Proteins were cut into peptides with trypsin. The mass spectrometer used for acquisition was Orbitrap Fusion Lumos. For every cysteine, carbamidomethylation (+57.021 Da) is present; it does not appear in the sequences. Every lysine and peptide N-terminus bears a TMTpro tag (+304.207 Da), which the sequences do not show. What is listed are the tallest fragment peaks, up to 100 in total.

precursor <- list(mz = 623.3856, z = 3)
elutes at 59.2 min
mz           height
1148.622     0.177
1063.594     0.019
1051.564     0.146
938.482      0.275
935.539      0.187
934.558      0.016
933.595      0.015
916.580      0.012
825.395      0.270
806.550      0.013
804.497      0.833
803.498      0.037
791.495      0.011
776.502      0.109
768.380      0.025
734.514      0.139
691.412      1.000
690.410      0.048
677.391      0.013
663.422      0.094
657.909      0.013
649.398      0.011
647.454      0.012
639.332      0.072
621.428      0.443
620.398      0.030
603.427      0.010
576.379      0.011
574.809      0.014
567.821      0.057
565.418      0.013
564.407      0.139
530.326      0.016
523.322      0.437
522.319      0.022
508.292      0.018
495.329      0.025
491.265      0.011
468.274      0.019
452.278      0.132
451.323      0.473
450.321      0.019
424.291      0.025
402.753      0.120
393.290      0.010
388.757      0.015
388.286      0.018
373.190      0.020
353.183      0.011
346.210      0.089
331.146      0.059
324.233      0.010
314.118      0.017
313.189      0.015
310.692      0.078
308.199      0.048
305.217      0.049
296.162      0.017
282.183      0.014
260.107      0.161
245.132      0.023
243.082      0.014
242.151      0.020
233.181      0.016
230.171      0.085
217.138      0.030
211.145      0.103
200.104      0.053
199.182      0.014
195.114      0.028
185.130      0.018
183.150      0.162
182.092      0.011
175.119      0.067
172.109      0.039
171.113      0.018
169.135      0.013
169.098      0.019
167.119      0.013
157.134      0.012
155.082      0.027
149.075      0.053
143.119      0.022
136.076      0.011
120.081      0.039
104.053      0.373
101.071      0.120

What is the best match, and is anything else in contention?
FAPAIMQALGIK - 0.99

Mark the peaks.
immonium Q: 101.071
immonium M: 104.053
immonium F: 120.081
int. LG-CO: 143.119
int. AI-CO: 157.134
int. AP: 169.098
int. LG: 171.113
int. QA-CO: 172.109
int. AI: 185.130
int. QA: 200.104
int. IM-CO: 217.138
int. ALG: 242.151
int. IM: 245.132
int. MQ: 260.107
int. PAI: 282.183
intact tag: 305.217
int. QAL: 313.189
int. MQA: 331.146
int. IMQ: 373.190
a1: 424.291
y1: 451.323
a2: 495.329
b2: 523.322
y2: 564.407
y3: 621.428
a4: 663.422
b4: 691.412
y4: 734.514
a5: 776.502
b5: 804.497
y6-NH3: 916.580
b6: 935.539
b7: 1063.594

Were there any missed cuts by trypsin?
Zero.

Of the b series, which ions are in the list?
b2, b4, b5, b6 and b7.

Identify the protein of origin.
Threonine synthase-like 1 (Thnsl1, Q8BH55), residues 671 to 682.